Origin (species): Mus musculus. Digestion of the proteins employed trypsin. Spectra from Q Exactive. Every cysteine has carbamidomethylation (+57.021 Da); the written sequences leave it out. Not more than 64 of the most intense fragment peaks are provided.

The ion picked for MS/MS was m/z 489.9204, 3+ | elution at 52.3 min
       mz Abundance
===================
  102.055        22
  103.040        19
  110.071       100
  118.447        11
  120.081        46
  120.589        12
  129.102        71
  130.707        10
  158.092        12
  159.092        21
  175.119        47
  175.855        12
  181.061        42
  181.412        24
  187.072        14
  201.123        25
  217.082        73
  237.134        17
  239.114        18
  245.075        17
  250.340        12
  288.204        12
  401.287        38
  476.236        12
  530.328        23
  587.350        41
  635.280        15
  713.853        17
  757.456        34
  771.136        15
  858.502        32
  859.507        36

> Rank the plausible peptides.
DEEVHTGLGELLR
Reliability: 99%

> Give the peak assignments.
102.055: Imm-E
110.071: Imm-H
158.092: y1-NH3+
175.119: y1+
187.072: internal-GE
217.082: a2+
237.134: internal-VH
239.114: internal-HT
245.075: b2+
288.204: y2+
401.287: y3+
530.328: y4+
587.350: y5+
757.456: y7+
858.502: y8+

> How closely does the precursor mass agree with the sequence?
The theoretical value, m/z 489.9195, yields a relative error of +1.9 ppm.